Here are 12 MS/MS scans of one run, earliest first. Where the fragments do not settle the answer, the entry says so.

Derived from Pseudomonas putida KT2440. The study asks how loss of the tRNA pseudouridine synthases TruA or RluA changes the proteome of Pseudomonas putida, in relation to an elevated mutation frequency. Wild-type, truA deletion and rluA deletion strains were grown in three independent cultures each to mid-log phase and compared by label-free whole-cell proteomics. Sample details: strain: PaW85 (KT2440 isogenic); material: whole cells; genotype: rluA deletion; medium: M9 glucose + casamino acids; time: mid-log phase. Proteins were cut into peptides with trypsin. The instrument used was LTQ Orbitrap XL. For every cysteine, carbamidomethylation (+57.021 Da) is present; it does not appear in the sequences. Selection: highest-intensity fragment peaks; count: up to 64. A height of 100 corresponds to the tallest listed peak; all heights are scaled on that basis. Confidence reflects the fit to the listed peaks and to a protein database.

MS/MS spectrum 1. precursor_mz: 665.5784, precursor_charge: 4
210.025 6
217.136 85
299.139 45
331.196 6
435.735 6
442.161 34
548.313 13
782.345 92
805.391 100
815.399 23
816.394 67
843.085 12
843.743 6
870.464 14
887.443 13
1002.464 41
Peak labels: 331.196 y(3) +PSK; 870.464 y(9); 435.735 y(9)²⁺; 548.313 y(11)²⁺ +PK; 805.391 y(22)³⁺; 843.085 y(23)³⁺ +I; 782.345 b(13)²⁺; 217.136 a(2)
Sequences that fit:
  MISDESDRFNPRDPKPADAGKPSK via the M+1 peak	60%

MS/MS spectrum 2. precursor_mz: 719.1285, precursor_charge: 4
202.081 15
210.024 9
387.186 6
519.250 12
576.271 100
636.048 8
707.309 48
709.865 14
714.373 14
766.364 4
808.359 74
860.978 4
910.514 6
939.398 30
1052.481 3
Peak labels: 519.250 y(4); 576.271 y(5) +G; 707.309 y(6) +M; 808.359 y(7) +T; 939.398 y(8) +M; 1052.481 y(9) +L; 202.081 b(2) +SN; 860.978 b(16)²⁺; 910.514 b(17)²⁺ +V; 714.373 precursor-NH3⁴⁺
Sequences that fit:
  SNSNIGNKQPSLRKPVVLMTMGSQER via the M+2 peak	85%
Source protein: gamma-glutamyl-gamma-aminobutyrate hydrolase (PP_3598, Q88GW9)
Order taken from the database: S1-N2, S3-V16, S23-R26

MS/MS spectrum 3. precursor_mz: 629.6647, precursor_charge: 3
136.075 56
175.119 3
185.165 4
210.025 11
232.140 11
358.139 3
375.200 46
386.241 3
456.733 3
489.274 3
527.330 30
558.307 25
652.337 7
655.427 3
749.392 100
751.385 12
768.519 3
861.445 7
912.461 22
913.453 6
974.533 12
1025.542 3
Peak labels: 175.119 y(1) +R; 232.140 y(2) +G; 489.274 y(4) +KE; 652.337 y(5) +Y; 749.392 y(6) +P; 375.200 y(6)²⁺; 912.461 y(7) +Y; 456.733 y(7)²⁺; 1025.542 y(8) +L; 386.241 b(4); 861.445 b(8); 974.533 b(9) +L; 136.075 immonium Y
Sequences that fit:
  GSKIEQFALYPYKEGR via the M+1 peak	99%
Source protein: Succinylglutamate desuccinylase (astE, Q88EI7)
Order taken from the database: G1-I4, E5-A8, K13-E14

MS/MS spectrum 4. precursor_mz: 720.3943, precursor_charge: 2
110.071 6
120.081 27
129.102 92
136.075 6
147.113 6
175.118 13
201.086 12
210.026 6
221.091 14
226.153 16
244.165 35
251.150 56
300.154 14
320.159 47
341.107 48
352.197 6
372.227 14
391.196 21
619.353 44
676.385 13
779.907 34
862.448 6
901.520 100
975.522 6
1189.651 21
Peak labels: 175.118 y(1) +R; 901.520 y(7); 221.091 b(2) +GY; 320.159 b(3) +V; 391.196 b(4) +A; 120.081 immonium F; 136.075 immonium Y
Sequences that fit:
  GYVAFPKPLYQR via the M+1 peak	99%
Source protein: Glutarate 2-hydroxylase (glaH, Q88IU0)
Order taken from the database: G1-Y2, P6-Q11

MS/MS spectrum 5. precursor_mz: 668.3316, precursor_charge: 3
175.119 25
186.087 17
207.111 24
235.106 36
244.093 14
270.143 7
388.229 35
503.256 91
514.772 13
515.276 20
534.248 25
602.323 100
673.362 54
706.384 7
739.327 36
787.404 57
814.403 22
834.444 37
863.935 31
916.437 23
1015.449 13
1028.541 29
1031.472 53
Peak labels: 175.119 y(1) +R; 388.229 y(3) +NV; 503.256 y(4) +D; 602.323 y(5) +V; 673.362 y(6) +A; 787.404 y(7) +N; 916.437 y(8) +E; 1031.472 y(9) +D; 270.143 b(3)-H2O; 186.087 NA internal; 244.093 EN internal
Sequences that fit:
  TSVNAALSNLDENAVDNVR via the M+1 peak	85%
Source protein: tRNA/tmRNA (uracil-C(5))-methyltransferase (trmA, Q88E14)
Order taken from the database: T1-L10, N17-V18

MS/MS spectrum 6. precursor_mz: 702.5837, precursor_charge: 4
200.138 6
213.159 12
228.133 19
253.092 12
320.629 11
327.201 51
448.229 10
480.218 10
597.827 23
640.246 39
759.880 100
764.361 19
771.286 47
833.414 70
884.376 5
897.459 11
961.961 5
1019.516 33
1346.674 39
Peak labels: 764.361 y(6); 1346.674 y(11); 897.459 y(16)²⁺; 961.961 y(17)²⁺ +E; 253.092 b(2) +HD; 480.218 b(4) +VQ; 640.246 b(5) +C; 320.629 b(5)²⁺; 771.286 b(6) +M; 884.376 b(7) +I
Sequences that fit:
  HDVQCMIEGPGHVPMQLIKENMDK via the M+1 peak	90%
Source protein: Phosphomethylpyrimidine synthase (thiC, Q88DA5)
Order taken from the database: H1-D2, V3-Q4, G9-V13, P14-I18, K19-K24

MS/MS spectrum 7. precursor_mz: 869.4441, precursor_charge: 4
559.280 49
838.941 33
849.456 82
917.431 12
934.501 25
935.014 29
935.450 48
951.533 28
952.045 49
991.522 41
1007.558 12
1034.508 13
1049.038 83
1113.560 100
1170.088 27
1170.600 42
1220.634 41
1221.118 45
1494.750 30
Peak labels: 849.456 y(16)²⁺; 934.501 y(18)²⁺ +GI; 991.522 y(19)²⁺ +N; 1049.038 y(20)²⁺ +D; 1113.560 y(21)²⁺ +E; 1170.088 y(22)²⁺ +L; 1220.634 y(23)²⁺ +T; 935.450 b(9); 1034.508 b(10) +V; 917.431 b(18)²⁺; 559.280 b(11)-H2O²⁺
Sequences that fit:
  LSFDKDAGTVTLEDNGIGMSREDVIAHLGTIAK via the M+1 peak	90%
Source protein: Chaperone protein HtpG (htpG, Q88FB9)
Order taken from the database: L1-T9, G16-I17, M19-K33

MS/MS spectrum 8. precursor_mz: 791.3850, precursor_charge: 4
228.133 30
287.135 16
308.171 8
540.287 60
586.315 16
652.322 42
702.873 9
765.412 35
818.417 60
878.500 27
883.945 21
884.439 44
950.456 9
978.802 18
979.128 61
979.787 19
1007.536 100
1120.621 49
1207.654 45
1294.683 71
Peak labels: 586.315 y(6); 818.417 y(15)²⁺; 883.945 y(16)²⁺ +M; 978.802 y(26)³⁺; 228.133 b(2) +NL; 884.439 y(16)²⁺+i; 979.128 y(26)³⁺+i
Sequences that fit:
  NLSFELKDESTMMGYVLDDKMKPEAAAK via the M+1 peak	60%

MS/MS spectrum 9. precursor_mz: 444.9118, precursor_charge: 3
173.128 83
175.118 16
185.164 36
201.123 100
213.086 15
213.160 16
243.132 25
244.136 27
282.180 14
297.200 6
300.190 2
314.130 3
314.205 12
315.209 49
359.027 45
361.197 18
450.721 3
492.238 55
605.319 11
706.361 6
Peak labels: 175.118 y(1) +R; 361.197 y(2) +W; 492.238 y(3) +M; 605.319 y(4) +L; 706.361 y(5) +T; 213.160 b(2) +LV; 300.190 b(3) +S; 450.721 y(7)-H2O²⁺; 282.180 b(3)-H2O; 185.164 a(2); 314.130 PDT internal
Sequences that fit:
  LVSIPDTLMWR via the M+2 peak	99%
Source protein: Tyrosine--tRNA ligase (tyrS, Q88QQ2)
Order taken from the database: L1-V2, I4-D6

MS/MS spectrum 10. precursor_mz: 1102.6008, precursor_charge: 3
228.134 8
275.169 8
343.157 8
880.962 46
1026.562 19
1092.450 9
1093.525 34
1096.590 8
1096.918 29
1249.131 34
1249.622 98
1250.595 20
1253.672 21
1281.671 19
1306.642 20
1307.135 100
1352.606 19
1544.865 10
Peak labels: 1544.865 y(13); 1026.562 y(17)²⁺; 1253.672 b(11); 880.962 b(15)²⁺; 1096.590 precursor-NH3³⁺; 1096.918 precursor-NH3³⁺+i
Sequences that fit:
  GIRDDELLLLDLHQEPLLHQEAWGLKPR via the M+1 peak	60%

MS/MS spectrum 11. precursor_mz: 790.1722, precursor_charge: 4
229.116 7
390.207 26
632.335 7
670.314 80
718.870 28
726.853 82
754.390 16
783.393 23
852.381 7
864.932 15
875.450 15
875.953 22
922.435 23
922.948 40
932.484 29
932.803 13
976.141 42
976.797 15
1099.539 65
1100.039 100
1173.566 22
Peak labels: 390.207 y(4); 632.335 y(6) +EL; 718.870 y(14)²⁺; 754.390 y(15)²⁺ +A; 875.450 y(17)²⁺ +EI; 852.381 b(9)-NH3; 875.953 y(17)²⁺+i
Sequences that fit:
  GNLNNDLGAPLTLLEIAPEHSAAVIELGASR via the M+2 peak	50%

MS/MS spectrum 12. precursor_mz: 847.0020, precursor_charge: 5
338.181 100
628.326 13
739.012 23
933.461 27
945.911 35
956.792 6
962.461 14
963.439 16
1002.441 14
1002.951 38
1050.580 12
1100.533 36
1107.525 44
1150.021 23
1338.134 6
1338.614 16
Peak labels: 338.181 y(2) +YR; 963.439 y(7); 1100.533 y(8) +H; 945.911 y(14)²⁺; 1002.441 y(15)²⁺ +L; 1107.525 y(17)²⁺ +PL; 1338.134 y(22)²⁺; 962.461 y(24)³⁺ +PL; 628.326 b(7); 1002.951 y(15)²⁺+i
Sequences that fit:
  ADGSLALASTIGAGCPLTSGDTPLLTCDVWEHAYYIDYR via the M+1 peak	60%